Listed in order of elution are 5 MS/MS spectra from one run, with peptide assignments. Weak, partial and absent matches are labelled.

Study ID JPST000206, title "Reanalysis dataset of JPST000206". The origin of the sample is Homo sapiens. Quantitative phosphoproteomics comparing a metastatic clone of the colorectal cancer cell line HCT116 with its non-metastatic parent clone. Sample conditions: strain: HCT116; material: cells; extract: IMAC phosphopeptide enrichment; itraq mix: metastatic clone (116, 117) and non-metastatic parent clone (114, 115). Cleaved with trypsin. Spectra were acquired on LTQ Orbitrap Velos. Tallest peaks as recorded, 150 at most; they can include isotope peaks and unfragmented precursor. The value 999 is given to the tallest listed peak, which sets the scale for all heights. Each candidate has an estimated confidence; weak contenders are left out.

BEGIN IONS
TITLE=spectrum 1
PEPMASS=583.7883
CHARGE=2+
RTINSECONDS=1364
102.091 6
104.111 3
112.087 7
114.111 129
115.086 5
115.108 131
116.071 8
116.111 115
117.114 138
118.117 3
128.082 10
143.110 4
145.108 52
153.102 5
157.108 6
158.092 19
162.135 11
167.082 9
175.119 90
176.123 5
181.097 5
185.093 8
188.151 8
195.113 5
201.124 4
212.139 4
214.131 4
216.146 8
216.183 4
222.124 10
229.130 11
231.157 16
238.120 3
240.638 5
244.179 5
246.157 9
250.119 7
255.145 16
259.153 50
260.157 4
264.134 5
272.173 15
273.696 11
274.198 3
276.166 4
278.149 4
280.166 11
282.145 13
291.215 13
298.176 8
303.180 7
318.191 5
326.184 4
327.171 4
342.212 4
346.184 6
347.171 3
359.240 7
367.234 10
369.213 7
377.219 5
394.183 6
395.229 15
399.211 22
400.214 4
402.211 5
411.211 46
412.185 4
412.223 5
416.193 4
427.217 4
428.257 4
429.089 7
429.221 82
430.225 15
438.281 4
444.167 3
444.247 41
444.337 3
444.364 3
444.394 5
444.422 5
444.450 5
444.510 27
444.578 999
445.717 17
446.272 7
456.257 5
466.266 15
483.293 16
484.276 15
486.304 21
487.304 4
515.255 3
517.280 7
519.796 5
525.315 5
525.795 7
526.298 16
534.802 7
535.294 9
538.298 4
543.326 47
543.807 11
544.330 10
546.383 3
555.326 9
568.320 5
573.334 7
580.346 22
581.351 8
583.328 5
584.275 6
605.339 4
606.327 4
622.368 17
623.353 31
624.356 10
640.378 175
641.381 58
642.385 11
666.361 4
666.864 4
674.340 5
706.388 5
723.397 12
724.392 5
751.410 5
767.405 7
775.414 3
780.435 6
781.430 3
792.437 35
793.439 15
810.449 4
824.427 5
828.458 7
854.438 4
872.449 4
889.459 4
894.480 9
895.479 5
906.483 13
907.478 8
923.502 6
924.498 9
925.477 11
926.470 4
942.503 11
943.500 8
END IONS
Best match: [iTRAQ4plex]-NST[Phospho]PPSLAR - 90%; alternatively [iTRAQ4plex]-NS[Phospho]TPPSLAR - 5%
These differ only in where the modification sits.
Modifications: an iTRAQ 4-plex tag on the N-terminus and phosphorylation on T3
Identified fragments, taking the likeliest candidate:
- y1, 175.119
- y2, 246.157
- y3, 359.240
- y4, 446.272
- y5, 543.326
- y6, 640.378
- b1, 259.153
- b2, 346.184
- y1-H2O, 157.108
- y1-NH3, 158.092
- y2-NH3, 229.130
- y3-NH3, 342.212
- y4-H2O, 428.257
- y5-H2O, 525.315
- y5-NH3, 526.298
- y6-H2O, 622.368
- y6-NH3, 623.353
- y8-H3PO4, 810.449
- y8-H2O 2+, 445.717
- b3-H3PO4, 429.221
- b8-H3PO4, 894.480
- a1, 231.157
- a2, 318.191
- precursor-H3PO4 2+, 534.802
- int(PPS-H2O), 264.134
- int(PSL-H2O), 280.166
- int(PPS), 282.145
- int(PSL), 298.176
- int(PSLA), 369.213
- int(PPSL), 395.229
- int(PPSLA), 466.266
- immonium R-NH3, 112.087
- intact tag, 145.108
- reporter ion, 114.111
- reporter ion, 115.108
- reporter ion, 116.111
- reporter ion, 117.114
- reporter ion 13C, 118.117
- y1 13C, 176.123
- b1 13C, 260.157
- b3-H3PO4 13C, 430.225
- y5 13C, 544.330
- y6-NH3 13C, 624.356
- y6 13C, 641.381
- y6 13C2, 642.385
- b8-H3PO4 13C, 895.479

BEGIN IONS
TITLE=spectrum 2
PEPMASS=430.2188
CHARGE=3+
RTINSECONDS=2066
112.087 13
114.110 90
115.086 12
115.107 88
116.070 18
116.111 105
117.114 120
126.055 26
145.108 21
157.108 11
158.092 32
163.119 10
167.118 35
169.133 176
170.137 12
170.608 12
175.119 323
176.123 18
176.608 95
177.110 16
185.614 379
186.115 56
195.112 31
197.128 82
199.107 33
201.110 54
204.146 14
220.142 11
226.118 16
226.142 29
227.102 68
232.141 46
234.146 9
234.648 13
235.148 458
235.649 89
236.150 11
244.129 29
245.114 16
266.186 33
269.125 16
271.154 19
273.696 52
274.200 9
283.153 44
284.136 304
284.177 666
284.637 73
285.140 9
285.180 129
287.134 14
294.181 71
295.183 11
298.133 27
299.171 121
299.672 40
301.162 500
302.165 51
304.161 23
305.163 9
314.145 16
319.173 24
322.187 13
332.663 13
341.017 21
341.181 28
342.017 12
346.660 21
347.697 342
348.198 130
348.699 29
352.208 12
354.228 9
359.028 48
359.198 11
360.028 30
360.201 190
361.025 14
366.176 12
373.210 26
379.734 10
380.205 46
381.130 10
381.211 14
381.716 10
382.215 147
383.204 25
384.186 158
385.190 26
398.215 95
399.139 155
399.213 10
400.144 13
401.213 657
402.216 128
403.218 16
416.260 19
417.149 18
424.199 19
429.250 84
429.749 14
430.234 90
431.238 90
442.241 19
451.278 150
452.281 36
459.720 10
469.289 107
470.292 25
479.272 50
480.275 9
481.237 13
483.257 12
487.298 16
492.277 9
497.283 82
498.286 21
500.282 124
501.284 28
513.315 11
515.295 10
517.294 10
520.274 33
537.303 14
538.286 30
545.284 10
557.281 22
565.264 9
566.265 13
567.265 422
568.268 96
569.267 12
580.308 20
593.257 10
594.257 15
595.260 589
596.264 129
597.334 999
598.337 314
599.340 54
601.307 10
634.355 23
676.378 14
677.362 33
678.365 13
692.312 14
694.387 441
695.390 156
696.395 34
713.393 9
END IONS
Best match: [iTRAQ4plex]-SS[Phospho]PVPPVPER - 98%
Modifications: an iTRAQ 4-plex tag on the N-terminus and phosphorylation on S2 | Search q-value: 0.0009
Identified fragments:
- y1, 175.119
- y2, 304.161
- y3, 401.213
- y3 2+, 201.110
- y4, 500.282
- y5, 597.334
- y5 2+, 299.171
- y6, 694.387
- y6 2+, 347.697
- b1, 232.141
- b2, 399.139
- b4, 595.260
- b5, 692.312
- y1-H2O, 157.108
- y1-NH3, 158.092
- y2-NH3, 287.134
- y3-H2O, 383.204
- y3-NH3, 384.186
- y4-NH3, 483.257
- y5-NH3, 580.308
- y6-H2O, 676.378
- y6-NH3, 677.362
- b2-H3PO4, 301.162
- b2-H2O, 381.130
- b3-H3PO4, 398.215
- b4-H3PO4, 497.283
- a1, 204.146
- a4, 567.265
- int(PP-CO), 167.118
- int(PV-CO), 169.133
- int(PP), 195.112
- int(PV), 197.128
- int(PE-CO), 199.107
- int(PE), 227.102
- int(PVP), 294.181
- int(PPVPE), 520.274
- immonium R-NH3, 112.087
- intact tag, 145.108
- reporter ion, 114.110
- reporter ion, 115.107
- reporter ion, 116.111
- reporter ion, 117.114
- int(PV-CO) 13C, 170.137
- y1 13C, 176.123
- int(PVP) 13C, 295.183
- y5 2+ 13C, 299.672
- b2-H3PO4 13C, 302.165
- y2 13C, 305.163
- y6 2+ 13C, 348.198
- y6 2+ 13C2, 348.699
- y3-NH3 13C, 385.190
- b3-H3PO4 13C, 399.213
- b2 13C, 400.144
- y3 13C, 402.216
- y3 13C2, 403.218
- b4-H3PO4 13C, 498.286
- y4 13C, 501.284
- a4 13C, 568.268
- a4 13C2, 569.267
- b4 13C, 596.264
- y5 13C, 598.337
- y5 13C2, 599.340
- y6-NH3 13C, 678.365
- y6 13C, 695.390
- y6 13C2, 696.395

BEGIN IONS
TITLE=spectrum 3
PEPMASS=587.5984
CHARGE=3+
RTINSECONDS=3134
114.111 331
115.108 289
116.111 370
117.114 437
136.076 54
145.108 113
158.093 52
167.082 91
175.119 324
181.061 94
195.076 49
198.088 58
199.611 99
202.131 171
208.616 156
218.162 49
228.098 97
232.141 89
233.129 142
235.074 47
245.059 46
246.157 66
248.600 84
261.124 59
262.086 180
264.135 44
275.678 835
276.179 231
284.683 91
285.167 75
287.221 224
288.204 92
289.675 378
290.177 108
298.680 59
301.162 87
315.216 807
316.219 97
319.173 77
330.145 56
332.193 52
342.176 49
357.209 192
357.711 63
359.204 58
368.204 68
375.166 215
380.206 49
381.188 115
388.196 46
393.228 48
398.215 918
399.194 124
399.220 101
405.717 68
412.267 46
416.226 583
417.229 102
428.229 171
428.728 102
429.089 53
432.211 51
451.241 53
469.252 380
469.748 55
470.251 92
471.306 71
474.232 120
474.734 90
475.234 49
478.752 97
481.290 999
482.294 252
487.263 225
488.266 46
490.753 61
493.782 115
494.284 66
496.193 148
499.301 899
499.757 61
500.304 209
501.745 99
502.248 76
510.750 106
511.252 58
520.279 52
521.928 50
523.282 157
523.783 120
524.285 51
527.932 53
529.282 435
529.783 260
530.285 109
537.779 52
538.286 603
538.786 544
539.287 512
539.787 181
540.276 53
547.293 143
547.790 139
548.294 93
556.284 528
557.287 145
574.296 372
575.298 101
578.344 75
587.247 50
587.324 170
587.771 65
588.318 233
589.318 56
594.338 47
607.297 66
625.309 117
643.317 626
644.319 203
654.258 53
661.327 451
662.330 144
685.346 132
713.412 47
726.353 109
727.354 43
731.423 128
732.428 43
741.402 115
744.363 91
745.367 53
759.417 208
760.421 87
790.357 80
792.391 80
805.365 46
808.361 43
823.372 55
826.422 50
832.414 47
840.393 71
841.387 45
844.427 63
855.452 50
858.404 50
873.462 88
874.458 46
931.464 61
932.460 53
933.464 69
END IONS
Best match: [iTRAQ4plex]-GLPSPYNM[Oxidation]SS[Phospho]APGSR - 50%; alternatively [iTRAQ4plex]-GLPSPYNM[Oxidation]S[Phospho]SAPGSR - 30%; alternatively [iTRAQ4plex]-GLPSPYNM[Oxidation]SSAPGS[Phospho]R - 10%; alternatively [iTRAQ4plex]-GLPS[Phospho]PYNM[Oxidation]SSAPGSR - 5%
These differ only in where the modification sits.
Identified fragments, taking the likeliest candidate:
- y1, 175.119
- y3, 319.173
- y4, 416.226
- y4 2+, 208.616
- y5, 487.263
- y6, 654.258
- b1, 202.131
- b2, 315.216
- b3, 412.267
- b4, 499.301
- b6, 759.417
- b7, 873.462
- y1-NH3, 158.093
- y3-H2O, 301.162
- y4-H2O, 398.215
- y4-H2O 2+, 199.611
- y5-H2O, 469.252
- y6-H3PO4, 556.284
- y7-H3PO4, 643.317
- y8-H3PO4, 790.357
- b4-H2O, 481.290
- b5-H2O, 578.344
- b6-H2O, 741.402
- b7-H2O, 855.452
- a2, 287.221
- a4, 471.306
- a6, 731.423
- int(PY-CO), 233.129
- int(M[Oxidation]S), 235.074
- int(PY), 261.124
- int(NM[Oxidation]), 262.086
- int(PYN), 375.166
- immonium Y, 136.076
- intact tag, 145.108
- reporter ion, 114.111
- reporter ion, 115.108
- reporter ion, 116.111
- reporter ion, 117.114
- b2 13C, 316.219
- y4-H2O 13C, 399.220
- y4 13C, 417.229
- y5-H2O 13C, 470.251
- b4-H2O 13C, 482.294
- y5 13C, 488.266
- b4 13C, 500.304
- y6-H3PO4 13C, 557.287
- y7-H3PO4 13C, 644.319
- a6 13C, 732.428
- b6 13C, 760.421
- b7 13C, 874.458

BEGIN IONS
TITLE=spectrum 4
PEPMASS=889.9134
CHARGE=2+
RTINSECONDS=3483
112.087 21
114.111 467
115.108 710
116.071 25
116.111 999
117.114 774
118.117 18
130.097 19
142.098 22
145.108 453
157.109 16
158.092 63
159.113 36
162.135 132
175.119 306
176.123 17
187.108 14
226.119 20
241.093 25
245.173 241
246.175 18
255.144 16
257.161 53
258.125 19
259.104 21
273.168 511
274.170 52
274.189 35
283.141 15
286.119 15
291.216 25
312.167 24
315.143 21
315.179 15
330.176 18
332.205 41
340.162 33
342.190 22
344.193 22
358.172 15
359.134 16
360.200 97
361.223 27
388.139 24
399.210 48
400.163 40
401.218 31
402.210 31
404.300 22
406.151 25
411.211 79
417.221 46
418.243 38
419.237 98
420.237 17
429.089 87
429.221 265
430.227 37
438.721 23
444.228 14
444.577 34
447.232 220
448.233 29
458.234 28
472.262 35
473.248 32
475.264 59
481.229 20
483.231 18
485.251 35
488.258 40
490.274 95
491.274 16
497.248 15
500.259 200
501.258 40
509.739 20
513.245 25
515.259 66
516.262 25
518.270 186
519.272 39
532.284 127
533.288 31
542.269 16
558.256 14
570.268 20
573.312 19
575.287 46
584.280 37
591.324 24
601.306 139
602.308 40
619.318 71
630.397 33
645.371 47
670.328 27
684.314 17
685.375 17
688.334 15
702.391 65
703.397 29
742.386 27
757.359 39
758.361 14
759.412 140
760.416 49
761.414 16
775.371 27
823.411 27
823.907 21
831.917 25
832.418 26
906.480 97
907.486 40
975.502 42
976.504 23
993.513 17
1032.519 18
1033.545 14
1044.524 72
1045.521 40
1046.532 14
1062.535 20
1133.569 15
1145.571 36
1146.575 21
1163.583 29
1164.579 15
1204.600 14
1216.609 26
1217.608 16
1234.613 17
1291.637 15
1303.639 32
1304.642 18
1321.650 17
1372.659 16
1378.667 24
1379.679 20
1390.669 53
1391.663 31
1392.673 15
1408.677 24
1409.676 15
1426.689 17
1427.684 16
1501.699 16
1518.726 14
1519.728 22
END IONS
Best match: [iTRAQ4plex]-QSSATSS[Phospho]FGGLGGGSVR - 50%; alternatively [iTRAQ4plex]-QSSATS[Phospho]SFGGLGGGSVR - 50%
These differ only in where the modification sits.
Identified fragments, taking the likeliest candidate:
- y1, 175.119
- y2, 274.189
- y3, 361.223
- y4, 418.243
- y5, 475.264
- y6, 532.284
- y7, 645.371
- y8, 702.391
- y9, 759.412
- y10, 906.480
- b1, 273.168
- b2, 360.200
- b3, 447.232
- b4, 518.270
- b5, 619.318
- y1-H2O, 157.109
- y1-NH3, 158.092
- y2-NH3, 257.161
- y3-NH3, 344.193
- y4-NH3, 401.218
- y5-NH3, 458.234
- y6-NH3, 515.259
- y9-NH3, 742.386
- y11-H3PO4, 975.502
- y11-H3PO4 2+, 488.258
- y12-H3PO4, 1062.535
- y13-H3PO4, 1163.583
- y14-H3PO4, 1234.613
- y15-H3PO4, 1321.650
- y16-H3PO4, 1408.677
- b2-H2O, 342.190
- b3-H2O, 429.221
- b4-H2O, 500.259
- b5-H2O, 601.306
- b6-H2O, 688.334
- b7-H3PO4, 775.371
- a1, 245.173
- a2, 332.205
- a3, 419.237
- a4, 490.274
- a5, 591.324
- int(SV-CO), 159.113
- int(SV), 187.108
- int(GGGS), 259.104
- immonium R-NH3, 112.087
- intact tag, 145.108
- reporter ion, 114.111
- reporter ion, 115.108
- reporter ion, 116.111
- reporter ion, 117.114
- reporter ion 13C, 118.117
- y1 13C, 176.123
- a1 13C, 246.175
- b1 13C, 274.170
- a3 13C, 420.237
- b3-H2O 13C, 430.227
- b3 13C, 448.233
- a4 13C, 491.274
- b4-H2O 13C, 501.258
- y6-NH3 13C, 516.262
- b4 13C, 519.272
- y6 13C, 533.288
- b5-H2O 13C, 602.308
- y8 13C, 703.397
- y9 13C, 760.416
- y9 13C2, 761.414
- y10 13C, 907.486
- y11-H3PO4 13C, 976.504
- y13-H3PO4 13C, 1164.579
- y16-H3PO4 13C, 1409.676

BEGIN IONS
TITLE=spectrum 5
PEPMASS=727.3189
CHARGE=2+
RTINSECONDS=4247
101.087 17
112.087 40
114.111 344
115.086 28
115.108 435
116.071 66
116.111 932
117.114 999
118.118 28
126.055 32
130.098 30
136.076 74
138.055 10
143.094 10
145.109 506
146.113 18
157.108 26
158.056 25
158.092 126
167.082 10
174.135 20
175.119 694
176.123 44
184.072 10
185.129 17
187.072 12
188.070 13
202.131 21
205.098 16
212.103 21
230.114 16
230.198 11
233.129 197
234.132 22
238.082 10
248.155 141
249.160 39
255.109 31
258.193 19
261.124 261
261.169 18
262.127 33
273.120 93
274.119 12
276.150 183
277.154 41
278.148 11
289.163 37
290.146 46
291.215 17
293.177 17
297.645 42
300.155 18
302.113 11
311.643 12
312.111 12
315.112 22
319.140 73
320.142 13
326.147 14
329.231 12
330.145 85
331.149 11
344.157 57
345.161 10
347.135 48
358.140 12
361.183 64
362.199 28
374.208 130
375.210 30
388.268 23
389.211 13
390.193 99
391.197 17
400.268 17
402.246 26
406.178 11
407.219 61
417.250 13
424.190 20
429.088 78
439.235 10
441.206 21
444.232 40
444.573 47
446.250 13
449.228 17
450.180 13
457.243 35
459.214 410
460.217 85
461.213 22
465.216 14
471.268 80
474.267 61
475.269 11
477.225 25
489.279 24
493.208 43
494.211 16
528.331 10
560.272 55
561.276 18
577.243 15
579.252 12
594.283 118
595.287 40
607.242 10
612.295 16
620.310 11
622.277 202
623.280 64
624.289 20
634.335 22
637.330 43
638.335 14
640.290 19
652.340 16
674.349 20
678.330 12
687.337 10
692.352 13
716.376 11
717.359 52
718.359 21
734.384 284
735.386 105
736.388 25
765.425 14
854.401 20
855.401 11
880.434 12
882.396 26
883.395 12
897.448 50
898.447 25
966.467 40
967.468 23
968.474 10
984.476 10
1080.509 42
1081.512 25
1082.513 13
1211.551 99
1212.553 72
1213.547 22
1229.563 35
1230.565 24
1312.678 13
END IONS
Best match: [iTRAQ4plex]-MNS[Phospho]YPYLADR - 99%
Modifications: an iTRAQ 4-plex tag on the N-terminus and phosphorylation on S3 | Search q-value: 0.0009
Identified fragments:
- y1, 175.119
- y2, 290.146
- y3, 361.183
- y4, 474.267
- y5, 637.330
- y6, 734.384
- y7, 897.448
- y7 2+, 449.228
- b1, 276.150
- b2, 390.193
- y1-H2O, 157.108
- y1-NH3, 158.092
- y2-NH3, 273.120
- y3-NH3, 344.157
- y4-NH3, 457.243
- y5-NH3, 620.310
- y6-H2O, 716.376
- y6-NH3, 717.359
- y8-H3PO4, 966.467
- y9-H3PO4, 1080.509
- b3-H3PO4, 459.214
- b4-H3PO4, 622.277
- b6-H3PO4, 882.396
- a1, 248.155
- a2, 362.199
- precursor-H3PO4 2+, 678.330
- int(LA), 185.129
- int(AD), 187.072
- int(YP-CO), 233.129
- int(YL-CO), 249.160
- int(YP), 261.124
- int(YL), 277.154
- int(LAD), 300.155
- int(PYL), 374.208
- int(YPY), 424.190
- int(PYLAD), 560.272
- immonium R-NH3, 112.087
- immonium Y, 136.076
- intact tag, 145.109
- reporter ion, 114.111
- reporter ion, 115.108
- reporter ion, 116.111
- reporter ion, 117.114
- reporter ion 13C, 118.118
- intact tag 13C, 146.113
- y1 13C, 176.123
- int(YP-CO) 13C, 234.132
- int(YP) 13C, 262.127
- y2-NH3 13C, 274.119
- y3-NH3 13C, 345.161
- int(PYL) 13C, 375.210
- b2 13C, 391.197
- b3-H3PO4 13C, 460.217
- b3-H3PO4 13C2, 461.213
- y4 13C, 475.269
- int(PYLAD) 13C, 561.276
- b4-H3PO4 13C, 623.280
- b4-H3PO4 13C2, 624.289
- y5 13C, 638.335
- y6-NH3 13C, 718.359
- y6 13C, 735.386
- y6 13C2, 736.388
- b6-H3PO4 13C, 883.395
- y7 13C, 898.447
- y8-H3PO4 13C, 967.468
- y8-H3PO4 13C2, 968.474
- y9-H3PO4 13C, 1081.512
- y9-H3PO4 13C2, 1082.513